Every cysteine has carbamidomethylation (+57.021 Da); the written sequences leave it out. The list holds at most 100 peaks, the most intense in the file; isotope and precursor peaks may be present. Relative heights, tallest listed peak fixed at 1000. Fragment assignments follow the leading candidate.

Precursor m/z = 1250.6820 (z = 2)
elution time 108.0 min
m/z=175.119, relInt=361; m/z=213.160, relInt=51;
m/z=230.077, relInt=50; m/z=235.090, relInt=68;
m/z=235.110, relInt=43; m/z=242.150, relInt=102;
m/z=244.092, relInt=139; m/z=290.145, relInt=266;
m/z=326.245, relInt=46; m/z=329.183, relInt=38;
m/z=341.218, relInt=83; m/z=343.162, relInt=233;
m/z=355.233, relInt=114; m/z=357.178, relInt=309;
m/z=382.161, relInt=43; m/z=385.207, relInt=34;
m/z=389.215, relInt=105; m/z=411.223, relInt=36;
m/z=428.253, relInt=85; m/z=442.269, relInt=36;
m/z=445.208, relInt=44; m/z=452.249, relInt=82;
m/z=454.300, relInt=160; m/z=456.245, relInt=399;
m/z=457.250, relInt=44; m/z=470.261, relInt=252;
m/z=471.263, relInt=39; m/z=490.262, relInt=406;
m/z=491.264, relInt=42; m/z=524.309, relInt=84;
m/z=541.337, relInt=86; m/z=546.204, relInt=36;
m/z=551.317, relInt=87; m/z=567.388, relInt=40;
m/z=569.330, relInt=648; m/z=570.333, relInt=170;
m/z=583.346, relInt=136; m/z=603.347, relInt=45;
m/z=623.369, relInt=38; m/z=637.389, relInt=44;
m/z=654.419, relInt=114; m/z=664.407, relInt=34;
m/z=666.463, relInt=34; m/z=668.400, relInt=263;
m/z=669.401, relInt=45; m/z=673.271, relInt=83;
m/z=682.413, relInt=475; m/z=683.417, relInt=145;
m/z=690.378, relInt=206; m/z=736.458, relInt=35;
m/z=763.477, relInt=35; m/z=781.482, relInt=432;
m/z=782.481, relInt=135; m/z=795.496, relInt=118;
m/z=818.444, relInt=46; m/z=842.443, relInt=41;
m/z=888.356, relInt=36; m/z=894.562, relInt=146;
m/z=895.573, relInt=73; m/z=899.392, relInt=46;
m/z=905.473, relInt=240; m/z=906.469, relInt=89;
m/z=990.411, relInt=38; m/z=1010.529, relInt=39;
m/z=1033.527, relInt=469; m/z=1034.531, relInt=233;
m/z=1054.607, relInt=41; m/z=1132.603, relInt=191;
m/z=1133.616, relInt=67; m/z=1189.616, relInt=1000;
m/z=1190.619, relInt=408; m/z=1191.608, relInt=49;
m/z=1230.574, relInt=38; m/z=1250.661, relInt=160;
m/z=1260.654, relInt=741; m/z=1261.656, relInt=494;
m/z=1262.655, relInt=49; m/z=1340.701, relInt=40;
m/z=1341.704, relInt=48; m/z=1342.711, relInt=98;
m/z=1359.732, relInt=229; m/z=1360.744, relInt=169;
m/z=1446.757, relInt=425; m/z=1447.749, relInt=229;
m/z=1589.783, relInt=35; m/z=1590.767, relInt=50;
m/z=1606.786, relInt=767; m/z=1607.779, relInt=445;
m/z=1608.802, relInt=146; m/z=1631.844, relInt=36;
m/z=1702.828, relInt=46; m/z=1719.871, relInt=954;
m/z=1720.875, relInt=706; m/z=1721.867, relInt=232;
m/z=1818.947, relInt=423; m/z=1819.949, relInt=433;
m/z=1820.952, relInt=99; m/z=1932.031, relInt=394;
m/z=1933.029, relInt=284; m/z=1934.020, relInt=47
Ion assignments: y1 = 175.119 | y2 = 290.145 | y3 = 389.215 | y4 = 490.262 | y5 = 603.347 | y6 = 690.378 | y7 = 818.444 | y8 = 905.473 | y9 = 1033.527 | y10 = 1132.603 | y11 = 1189.616 | y12 = 1260.654 | y13 = 1359.732 | y14 = 1446.757 | y15 = 1606.786 | y16 = 1719.871 | y17 = 1818.947 | y18 = 1932.031 | b2 = 213.160 | b4 = 385.207 | b5 = 456.245 | b6 = 569.330 | b7 = 682.413 | b8 = 781.482 | b9 = 894.562 | b10 = 1054.607 | y13-H2O = 1341.704 | b6-H2O = 551.317 | b7-H2O = 664.407 | b8-H2O = 763.477 | a5 = 428.253 | a6 = 541.337 | a7 = 654.419 | internal GAI = 242.150 | internal DGA = 244.092 | internal ILV = 326.245 | internal QSI = 329.183 | internal GAIL = 355.233 | internal LDGA = 357.178 | b5 13C = 457.250 | y4 13C = 491.264 | b6 13C = 570.333 | b7 13C = 683.417 | b8 13C = 782.481 | y8 13C = 906.469 | y9 13C = 1034.531 | y10 13C = 1133.616 | y11 13C = 1190.619 | y12 13C = 1261.656 | y12 13C2 = 1262.655 | y13 13C = 1360.744 | y14 13C = 1447.749 | y15 13C = 1607.779 | y16 13C = 1720.875 | y16 13C2 = 1721.867 | y17 13C = 1819.949 | y17 13C2 = 1820.952 | y18 13C = 1933.029 | y18 13C2 = 1934.020
Proposed peptide: VLDGAILVLCSVAGVQSQSITVDR
P(correct): 99%
Modifications: only the fixed ones
Chemical formula: C107H186N30O36S
Precursor error: +5.1 ppm
Source protein: Elongation factor G 1 (fusA1, Q1D9P5)
Residues: 101-124
Observed mass: 2499.349 Da

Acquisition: The sample analysed here came from Myxococcus xanthus DK 1622. The sample: strain: DK1622 derivative. Protease used: trypsin. The instrument in this experiment was Q Exactive.